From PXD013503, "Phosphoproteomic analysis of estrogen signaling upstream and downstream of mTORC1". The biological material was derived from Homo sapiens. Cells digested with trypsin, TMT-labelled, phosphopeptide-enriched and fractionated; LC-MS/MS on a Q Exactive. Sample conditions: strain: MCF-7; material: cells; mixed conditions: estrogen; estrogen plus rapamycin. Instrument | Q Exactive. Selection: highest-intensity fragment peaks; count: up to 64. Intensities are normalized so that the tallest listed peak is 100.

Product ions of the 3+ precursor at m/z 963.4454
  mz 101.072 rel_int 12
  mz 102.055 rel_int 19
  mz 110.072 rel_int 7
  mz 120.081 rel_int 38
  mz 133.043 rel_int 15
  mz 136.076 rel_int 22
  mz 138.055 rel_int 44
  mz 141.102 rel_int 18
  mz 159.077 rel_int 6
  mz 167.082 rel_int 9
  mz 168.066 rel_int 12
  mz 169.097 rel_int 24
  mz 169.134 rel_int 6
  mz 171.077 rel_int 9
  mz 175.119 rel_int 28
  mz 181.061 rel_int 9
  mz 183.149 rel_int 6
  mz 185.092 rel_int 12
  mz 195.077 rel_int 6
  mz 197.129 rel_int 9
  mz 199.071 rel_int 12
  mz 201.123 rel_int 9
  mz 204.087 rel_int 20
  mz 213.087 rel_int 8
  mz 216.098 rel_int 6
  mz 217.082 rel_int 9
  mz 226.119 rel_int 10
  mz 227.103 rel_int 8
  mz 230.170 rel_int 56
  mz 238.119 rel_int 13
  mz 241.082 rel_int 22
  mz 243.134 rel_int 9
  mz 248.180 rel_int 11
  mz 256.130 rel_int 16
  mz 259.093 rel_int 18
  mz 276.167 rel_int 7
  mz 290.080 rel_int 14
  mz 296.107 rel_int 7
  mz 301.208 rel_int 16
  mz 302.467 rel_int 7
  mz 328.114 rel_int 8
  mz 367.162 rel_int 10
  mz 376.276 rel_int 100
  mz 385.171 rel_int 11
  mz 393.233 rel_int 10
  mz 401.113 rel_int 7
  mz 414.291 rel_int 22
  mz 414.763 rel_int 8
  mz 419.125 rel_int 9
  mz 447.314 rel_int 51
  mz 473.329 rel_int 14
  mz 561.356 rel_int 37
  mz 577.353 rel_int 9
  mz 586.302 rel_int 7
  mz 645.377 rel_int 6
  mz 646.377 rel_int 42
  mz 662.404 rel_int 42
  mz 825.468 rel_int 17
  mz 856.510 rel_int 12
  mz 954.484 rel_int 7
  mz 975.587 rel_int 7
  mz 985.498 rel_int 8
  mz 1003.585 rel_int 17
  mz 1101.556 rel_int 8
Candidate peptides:
#1 (tmt)-ALYS(ph)PLFPASEC(cam)EEC(cam)YTNAK(tmt) [0.99]
Modifications: a TMT 6/10/11-plex tag on the N-terminus, phosphorylation on S4, carbamidomethylation on C12, carbamidomethylation on C15 and a TMT 6/10/11-plex tag on K20 | Precursor mass error: -2.5 ppm | Observed mass: 2887.314 Da
Fragment ions: 376.276: y1, 447.314: y2, 561.356: y3, 662.404: y4, 825.468: y5, 985.498: y6, 301.208: b1, 414.291: b2, 577.353: b3, 954.484: b6, 1101.556: b7, 645.377: y4-NH3, 646.377: b4-H3PO4, 856.510: b6-H3PO4, 1003.585: b7-H3PO4, 141.102: internal-PA-CO, 159.077: internal-AS, 169.097: internal-PA, 199.071: internal-SE-H2O, 216.098: internal-TN, 217.082: internal-SE, 238.119: internal-PAS-H2O, 241.082: internal-EE-H2O, 256.130: internal-PAS, 259.093: internal-EE, 290.080: internal-EC(cam), 385.171: internal-PASE, 401.113: internal-EC(cam)E-H2O, 419.125: internal-EC(cam)E, 102.055: immonium E, 120.081: immonium F, 133.043: immonium C(cam), 136.076: immonium Y, 230.170: intact tag